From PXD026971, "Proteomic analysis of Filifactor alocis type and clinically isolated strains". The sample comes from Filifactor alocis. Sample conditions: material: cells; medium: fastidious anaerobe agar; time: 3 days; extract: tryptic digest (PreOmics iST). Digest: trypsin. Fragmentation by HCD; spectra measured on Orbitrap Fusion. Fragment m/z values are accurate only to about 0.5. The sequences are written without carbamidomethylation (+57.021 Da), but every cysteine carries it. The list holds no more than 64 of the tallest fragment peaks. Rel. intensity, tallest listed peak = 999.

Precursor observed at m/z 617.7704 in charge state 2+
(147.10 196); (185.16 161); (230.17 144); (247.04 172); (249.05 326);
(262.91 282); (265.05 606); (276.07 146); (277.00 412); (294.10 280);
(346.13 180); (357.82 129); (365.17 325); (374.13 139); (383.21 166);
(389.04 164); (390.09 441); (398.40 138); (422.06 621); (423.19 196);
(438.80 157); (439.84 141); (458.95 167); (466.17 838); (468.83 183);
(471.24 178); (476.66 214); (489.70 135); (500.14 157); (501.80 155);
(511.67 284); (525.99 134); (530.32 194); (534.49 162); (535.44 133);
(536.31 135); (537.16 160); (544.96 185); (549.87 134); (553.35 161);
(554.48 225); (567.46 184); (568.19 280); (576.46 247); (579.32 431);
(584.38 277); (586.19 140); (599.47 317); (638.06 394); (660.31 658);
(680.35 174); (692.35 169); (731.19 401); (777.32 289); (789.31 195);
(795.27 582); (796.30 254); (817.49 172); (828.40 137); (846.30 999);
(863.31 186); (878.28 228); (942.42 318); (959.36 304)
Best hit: EYM(+15.99)DTLTAM(+15.99)K
Probability: 99%
Alternatives: none
Mods: oxidation on M3 and oxidation on M9 | Chemical formula: C51H83N11O20S2 | Monoisotopic mass: 1233.5257 Da | Error: +0.4 ppm | Matched intensity: 34% | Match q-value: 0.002 | Protein: Polysaccharide deacetylase (HMPREF0389_00484, D6GSC7) | Precursor neutral mass: 1233.526 Da
Annotated peaks: 147.10 y(1); 294.10 y(2); 365.17 y(3); 466.17 y(4); 579.32 y(5); 680.35 y(6); 795.27 y(7); 398.40 y(7)++; 942.42 y(8); 553.35 y(9)++; 777.32 y(7)-H2O; 422.06 b(3)-H2O; 537.16 b(4)-H2O; 265.05 a(2); 276.07 y(2)-H2O or b(2)-NH3; 423.19 b(3)-H2O isotope; 796.30 y(7) isotope